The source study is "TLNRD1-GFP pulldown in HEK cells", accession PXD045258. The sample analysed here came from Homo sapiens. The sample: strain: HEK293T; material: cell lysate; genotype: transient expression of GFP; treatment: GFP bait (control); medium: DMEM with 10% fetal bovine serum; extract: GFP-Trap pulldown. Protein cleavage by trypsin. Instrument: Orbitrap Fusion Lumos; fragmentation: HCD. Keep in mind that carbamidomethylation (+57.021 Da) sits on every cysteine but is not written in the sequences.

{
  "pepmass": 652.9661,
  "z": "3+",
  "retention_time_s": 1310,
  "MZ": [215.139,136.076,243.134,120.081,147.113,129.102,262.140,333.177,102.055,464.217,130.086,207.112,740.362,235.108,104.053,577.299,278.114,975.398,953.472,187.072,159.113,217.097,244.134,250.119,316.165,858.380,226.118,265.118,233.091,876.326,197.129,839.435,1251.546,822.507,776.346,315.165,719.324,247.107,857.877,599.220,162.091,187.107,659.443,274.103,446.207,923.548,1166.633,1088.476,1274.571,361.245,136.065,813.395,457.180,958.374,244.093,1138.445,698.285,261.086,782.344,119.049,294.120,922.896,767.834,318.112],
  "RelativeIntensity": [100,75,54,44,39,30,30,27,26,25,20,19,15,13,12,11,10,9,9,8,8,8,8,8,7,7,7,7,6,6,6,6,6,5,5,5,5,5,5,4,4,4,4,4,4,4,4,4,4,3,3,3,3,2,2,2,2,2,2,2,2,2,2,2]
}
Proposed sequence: LEYNYN[Ammonia-loss]SHNVYIMADK [moderate, 65%]
Fragment matches: 215.139 [a2] | 136.076 [imm(Y)] | 243.134 [b2] | 147.113 [y1] | 129.102 [y1-H2O] | 262.140 [y2] | 333.177 [y3] | 102.055 [imm(E)] | 464.217 [y4] | 130.086 [y1-NH3] | 740.362 [y6] | 104.053 [imm(M)] | 577.299 [y5] | 278.114 [internal YN] | 953.472 [y8] | 187.072 [internal AD] | 250.119 [internal YN-CO] | 858.380 [y14++ isotope] | 233.091 [internal YN[Ammonia-loss]-CO] | 839.435 [y7] | 776.346 [y13++] | 315.165 [y3-H2O] | 719.324 [y12++] | 857.877 [y14++] | 446.207 [y4-H2O] | 1274.571 [y11] | 261.086 [internal YN[Ammonia-loss]] | 767.834 [y13-NH3++] | 318.112 [internal MAD]